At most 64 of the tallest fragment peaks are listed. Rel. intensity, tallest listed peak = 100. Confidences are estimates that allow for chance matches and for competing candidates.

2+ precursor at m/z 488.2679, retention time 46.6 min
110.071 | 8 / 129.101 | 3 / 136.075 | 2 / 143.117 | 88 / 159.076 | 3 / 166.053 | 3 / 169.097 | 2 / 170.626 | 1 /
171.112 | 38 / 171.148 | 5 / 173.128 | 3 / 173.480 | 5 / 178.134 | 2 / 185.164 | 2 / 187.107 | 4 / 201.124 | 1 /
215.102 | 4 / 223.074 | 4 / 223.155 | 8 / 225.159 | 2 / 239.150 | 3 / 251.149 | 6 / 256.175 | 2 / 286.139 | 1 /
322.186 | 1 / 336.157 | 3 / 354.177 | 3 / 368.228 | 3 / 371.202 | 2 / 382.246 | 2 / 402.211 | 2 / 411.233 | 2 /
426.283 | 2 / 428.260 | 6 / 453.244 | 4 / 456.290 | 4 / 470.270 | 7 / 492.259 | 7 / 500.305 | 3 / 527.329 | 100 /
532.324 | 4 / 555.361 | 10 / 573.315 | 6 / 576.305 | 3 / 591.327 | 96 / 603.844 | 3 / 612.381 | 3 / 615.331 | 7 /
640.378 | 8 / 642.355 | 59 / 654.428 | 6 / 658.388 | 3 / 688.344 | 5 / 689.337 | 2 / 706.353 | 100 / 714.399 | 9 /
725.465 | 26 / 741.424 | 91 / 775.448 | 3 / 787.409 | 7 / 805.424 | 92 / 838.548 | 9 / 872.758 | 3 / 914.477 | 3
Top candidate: AVVDVRIGM(+15.99) (confidence 99%)
Molecular formula: C41H74N12O13S | Calculated mass: 974.5219 Da | Precursor mass error: -0.7 ppm | Explained intensity: 81% | Backbone bonds with an ion: 7 of 8 | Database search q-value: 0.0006 | Protein: Nucleolin (NCL, P19338) | Protein's organism: Homo sapiens | Observed mass: 974.521 Da | Order taken from the database: A1-V2
Ions assigned: 143.117 a2; 159.076 y2-64; 166.053 y1; 171.112 b2; 187.107 internal VD-28; 215.102 internal VD; 223.074 y2; 256.175 internal VR; 336.157 y3; 368.228 b7-18^2; 371.202 internal DVR; 426.283 internal VRIG; 428.260 y4-64; 470.270 internal VDVR; 492.259 y4; 527.329 y5-64; 591.327 y5; 612.381 a6; 640.378 b6; 642.355 y6-64; 688.344 y6-18; 706.353 y6; 741.424 y7-64; 787.409 y7-18; 805.424 y7
Likely interfering peptide: HLAVVAPRL [z=2] - 251.149 b2; 322.186 b3; 456.290 y4; 555.361 y5; 654.428 y6; 725.465 y7; 838.548 y8

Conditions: Sample origin: Homo sapiens. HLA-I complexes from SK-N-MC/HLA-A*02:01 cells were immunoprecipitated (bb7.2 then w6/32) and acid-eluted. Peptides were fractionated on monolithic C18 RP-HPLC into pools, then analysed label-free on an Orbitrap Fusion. Conditions of this sample: run type: fraction series; strain: SK-N-MC expressing HLA-A*02:01; material: cells; health: Ewing sarcoma; treatment: untreated; extract: HLA class I peptides (bb7.2 immunoprecipitation); fraction: 10. Keep in mind that nobody digested this sample with a protease before measuring it. MS/MS acquired on Orbitrap Fusion.